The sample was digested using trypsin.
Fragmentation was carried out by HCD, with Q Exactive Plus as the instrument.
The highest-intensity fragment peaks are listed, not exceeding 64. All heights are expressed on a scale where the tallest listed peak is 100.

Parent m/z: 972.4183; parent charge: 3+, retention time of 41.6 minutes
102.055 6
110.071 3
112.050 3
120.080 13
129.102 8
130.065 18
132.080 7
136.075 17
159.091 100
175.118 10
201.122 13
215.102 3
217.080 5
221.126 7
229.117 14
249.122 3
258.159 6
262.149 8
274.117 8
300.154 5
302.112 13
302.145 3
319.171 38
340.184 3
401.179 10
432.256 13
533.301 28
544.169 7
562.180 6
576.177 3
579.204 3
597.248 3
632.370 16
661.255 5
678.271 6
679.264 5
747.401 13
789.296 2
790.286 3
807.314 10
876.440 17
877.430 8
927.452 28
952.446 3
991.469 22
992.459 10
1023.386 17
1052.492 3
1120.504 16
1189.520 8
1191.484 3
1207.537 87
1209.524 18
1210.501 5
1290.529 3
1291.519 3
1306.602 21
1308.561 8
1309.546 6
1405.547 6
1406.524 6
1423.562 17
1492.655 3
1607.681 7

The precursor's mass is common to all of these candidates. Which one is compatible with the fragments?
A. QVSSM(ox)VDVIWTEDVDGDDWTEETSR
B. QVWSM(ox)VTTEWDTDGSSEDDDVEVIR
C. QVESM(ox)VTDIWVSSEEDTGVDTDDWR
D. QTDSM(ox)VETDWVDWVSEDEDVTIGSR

QTDSM(ox)VETDWVDWVSEDEDVTIGSR, option D. For the b and y ions, the match counts are 2 for A, 1 for B, 2 for C and 17 for D.

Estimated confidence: confident
Explained peaks: imm. E at 102.055; imm. W at 159.091; y1 at 175.118; int. VT at 201.122; int. VD at 215.102; int. TD at 217.080; int. VE at 229.117; y2 at 262.149; int. DW-CO at 274.117; int. DW at 302.112; y3-NH3 at 302.145; y3 at 319.171; int. DWV at 401.179; y4 at 432.256; y5 at 533.301; b5-NH3 at 562.180; b5 at 579.204; y6 at 632.370; b6 at 678.271; y7 at 747.401; b7-H2O at 789.296; b7-NH3 at 790.286; b7 at 807.314; y8 at 876.440; y9 at 991.469; b9 at 1023.386; y10 at 1120.504; y11-H2O at 1189.520; y11 at 1207.537; b11-H2O at 1290.529; b11-NH3 at 1291.519; y12 at 1306.602; b12-H2O at 1405.547; b12-NH3 at 1406.524; b12 at 1423.562